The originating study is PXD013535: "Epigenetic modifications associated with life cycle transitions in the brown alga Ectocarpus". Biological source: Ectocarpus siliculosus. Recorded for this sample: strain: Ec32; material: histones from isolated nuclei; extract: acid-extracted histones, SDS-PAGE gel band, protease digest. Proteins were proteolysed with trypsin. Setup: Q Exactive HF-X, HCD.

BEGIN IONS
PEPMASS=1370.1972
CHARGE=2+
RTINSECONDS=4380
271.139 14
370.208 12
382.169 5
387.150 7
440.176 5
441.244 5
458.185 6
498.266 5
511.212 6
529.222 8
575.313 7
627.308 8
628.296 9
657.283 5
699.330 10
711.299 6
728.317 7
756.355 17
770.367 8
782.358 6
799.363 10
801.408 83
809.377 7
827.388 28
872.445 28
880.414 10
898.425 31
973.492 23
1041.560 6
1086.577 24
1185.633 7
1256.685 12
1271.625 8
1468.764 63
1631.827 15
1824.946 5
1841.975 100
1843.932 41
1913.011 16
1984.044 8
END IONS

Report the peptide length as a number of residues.
27 residues.

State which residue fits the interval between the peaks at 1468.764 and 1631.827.
Taking the difference yields 163.063, in agreement with tyrosine (Y), residue mass 163.063.

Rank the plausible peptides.
GAAAVQEEAAPLYPDAVLTAPETQQAK - 0.99

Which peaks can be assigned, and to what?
{"271.14": "b4", "370.21": "b5", "387.15": "int. QEE", "458.19": "int. QEEA", "498.27": "b6", "575.31": "y5", "627.31": "b7", "756.36": "b8", "801.41": "y7", "809.38": "b9-18", "827.39": "b9", "872.45": "y8", "880.41": "b10-18", "898.43": "b10", "973.49": "y9", "1086.58": "y10", "1256.69": "y12", "1271.63": "b13", "1468.76": "y14", "1631.83": "y15", "1824.95": "y17-17", "1841.98": "y17", "1913.01": "y18", "1984.04": "y19"}

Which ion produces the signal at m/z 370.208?
The annotation at m/z 370.208 is b5, which stands for the first 5 residues (GAAAV), charge 1+.

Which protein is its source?
Mitochondrial Processing Peptidase beta subunit (MPP, D8LCM5), residues 35 to 61.

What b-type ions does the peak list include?
b4, b5, b6, b7, b8, b9, b10 and b13.